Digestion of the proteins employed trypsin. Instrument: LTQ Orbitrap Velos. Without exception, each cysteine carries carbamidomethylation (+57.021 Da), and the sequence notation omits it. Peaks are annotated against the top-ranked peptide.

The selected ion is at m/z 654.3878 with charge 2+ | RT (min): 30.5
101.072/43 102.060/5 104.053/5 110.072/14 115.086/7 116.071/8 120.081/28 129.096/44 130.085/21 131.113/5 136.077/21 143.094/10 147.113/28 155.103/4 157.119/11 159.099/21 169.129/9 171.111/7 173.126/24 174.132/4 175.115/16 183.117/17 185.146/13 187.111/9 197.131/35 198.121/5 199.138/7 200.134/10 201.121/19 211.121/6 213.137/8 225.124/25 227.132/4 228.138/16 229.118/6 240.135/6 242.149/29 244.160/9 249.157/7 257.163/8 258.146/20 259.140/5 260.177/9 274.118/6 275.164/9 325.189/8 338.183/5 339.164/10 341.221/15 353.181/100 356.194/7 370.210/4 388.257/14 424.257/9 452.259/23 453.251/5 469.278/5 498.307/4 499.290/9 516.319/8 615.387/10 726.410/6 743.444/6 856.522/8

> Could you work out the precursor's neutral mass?
Take the m/z, subtract 1.00728, multiply what remains by 2, and you get 1306.761 Da.

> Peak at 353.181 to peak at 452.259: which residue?
The difference is 99.078, which corresponds to valine (V), residue mass 99.068.

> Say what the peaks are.
- 147.113: y1+ +K
- 388.257: y3+ +LQ
- 516.319: y4+ +Q
- 615.387: y5+ +V
- 743.444: y6+ +Q
- 856.522: y7+ +L
- 225.124: b2+ +(pyro)-QI
- 353.181: b3+ +Q
- 452.259: b4+ +V
- 130.085: y1-NH3+
- 257.163: y2-H2O+
- 258.146: y2-NH3+
- 498.307: y4-H2O+
- 499.290: y4-NH3+
- 726.410: y6-NH3+
- 197.131: a2+
- 325.189: a3+
- 424.257: a4+
- 341.221: IQV internal
- 356.194: QVQ internal
- 370.210: QLQ internal
- 469.278: QVLQ internal
- 101.072: imm Q

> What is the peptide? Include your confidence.
1) (pyro)-QIQVLQVQLQK | 0.99

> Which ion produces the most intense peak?
Peak m/z 353.181 -> b3+: the first 3 residues (QIQ), charge 1+.

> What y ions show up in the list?
y1, y3, y4, y5, y6 and y7.

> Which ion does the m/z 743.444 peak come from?
At m/z 743.444 the ion is y6+, which denotes the last 6 residues (QVQLQK), charge 1+.

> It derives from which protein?
Sarcolemmal membrane-associated protein (Slmap, Q3URD3), residues 561 to 571.